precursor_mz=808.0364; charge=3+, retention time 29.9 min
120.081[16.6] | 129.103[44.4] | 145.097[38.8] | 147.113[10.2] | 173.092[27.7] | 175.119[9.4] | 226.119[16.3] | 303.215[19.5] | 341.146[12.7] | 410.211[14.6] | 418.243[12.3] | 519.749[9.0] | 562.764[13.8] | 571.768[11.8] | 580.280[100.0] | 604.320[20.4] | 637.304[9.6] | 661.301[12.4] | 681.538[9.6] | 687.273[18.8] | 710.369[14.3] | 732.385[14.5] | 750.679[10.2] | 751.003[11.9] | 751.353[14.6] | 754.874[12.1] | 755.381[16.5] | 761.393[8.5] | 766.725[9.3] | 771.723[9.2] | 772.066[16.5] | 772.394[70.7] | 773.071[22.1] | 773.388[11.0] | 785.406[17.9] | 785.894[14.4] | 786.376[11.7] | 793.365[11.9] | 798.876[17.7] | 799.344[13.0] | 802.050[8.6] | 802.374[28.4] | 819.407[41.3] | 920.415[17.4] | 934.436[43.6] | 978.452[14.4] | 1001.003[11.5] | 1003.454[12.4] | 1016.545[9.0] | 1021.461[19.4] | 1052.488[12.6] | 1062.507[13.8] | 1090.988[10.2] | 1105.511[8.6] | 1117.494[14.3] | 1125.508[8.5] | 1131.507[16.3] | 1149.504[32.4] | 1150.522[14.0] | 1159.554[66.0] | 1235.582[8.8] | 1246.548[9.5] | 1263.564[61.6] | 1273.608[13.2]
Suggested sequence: TAFFH(cam)VC(cam)TQNPQDSQWDRK
Estimated probability: 0.90
Modified residues: carbamidomethylation on H5 and carbamidomethylation on C7; Formula: C105H152N32O33S; Theoretical neutral mass: 2421.0920 Da; Matched intensity: 64%; Backbone bonds with an ion: 15 of 18; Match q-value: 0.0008; From protein: Cyclic GMP-AMP synthase (CGAS, Q8N884); Protein positions: 440-458; Precursor neutral mass: 2421.087 Da
Fragment assignments: 120.081 is imm. F; 129.103 is y1-H2O; 145.097 is a2; 147.113 is y1; 173.092 is b2; 226.119 is internal PQ; 303.215 is y2; 341.146 is internal PQD; 410.211 is y6++; 418.243 is y3; 571.768 is y9-NH3++; 580.280 is y9++; 604.320 is y4; 637.304 is y10++; 661.301 is b5; 732.385 is y5; 750.679 is y17+++; 802.050 is precursor-H2O+++; 802.374 is precursor-NH3+++; 819.407 is y6; 920.415 is b7; 934.436 is y7; 978.452 is y15++; 1003.454 is b8-H2O; 1021.461 is b8; 1062.507 is y8; 1125.508 is y17++; 1131.507 is b9-H2O; 1149.504 is b9; 1159.554 is y9; 1246.548 is b10-NH3; 1263.564 is b10; 1273.608 is y10

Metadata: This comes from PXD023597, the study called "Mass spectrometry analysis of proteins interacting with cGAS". Taxonomy: Homo sapiens. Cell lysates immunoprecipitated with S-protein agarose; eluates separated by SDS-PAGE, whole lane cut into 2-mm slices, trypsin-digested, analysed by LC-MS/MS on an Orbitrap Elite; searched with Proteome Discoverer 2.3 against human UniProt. The peptides come from proteins digested with trypsin. The peptide ions were fragmented by HCD; the mass spectrometer was LTQ Orbitrap Elite.